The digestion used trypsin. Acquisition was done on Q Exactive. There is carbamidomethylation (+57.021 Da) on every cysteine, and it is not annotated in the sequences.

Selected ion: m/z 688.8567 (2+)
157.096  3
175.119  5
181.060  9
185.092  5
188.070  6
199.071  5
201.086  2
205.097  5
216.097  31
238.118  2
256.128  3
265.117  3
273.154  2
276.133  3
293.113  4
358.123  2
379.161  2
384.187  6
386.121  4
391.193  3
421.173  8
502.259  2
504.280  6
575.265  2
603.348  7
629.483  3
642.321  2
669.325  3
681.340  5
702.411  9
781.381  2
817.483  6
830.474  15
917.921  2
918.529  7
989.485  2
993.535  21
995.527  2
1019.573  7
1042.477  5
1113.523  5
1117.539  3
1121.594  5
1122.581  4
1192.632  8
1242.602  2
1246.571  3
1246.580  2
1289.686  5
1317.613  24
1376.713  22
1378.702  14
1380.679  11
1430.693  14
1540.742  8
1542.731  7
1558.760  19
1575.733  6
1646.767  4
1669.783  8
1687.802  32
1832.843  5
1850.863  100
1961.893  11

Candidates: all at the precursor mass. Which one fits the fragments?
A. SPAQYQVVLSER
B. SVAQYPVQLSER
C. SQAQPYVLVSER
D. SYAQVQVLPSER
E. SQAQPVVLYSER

A

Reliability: 90%
What each peak is:
175.119,y1
391.193,y3
504.280,y4
603.348,y5
702.411,y6
830.474,y7
993.535,y8
1121.594,y9
1192.632,y10
1289.686,y11
185.092,b2
256.128,b3
384.187,b4
238.118,b3-H2O
157.096,a2
1376.713,parent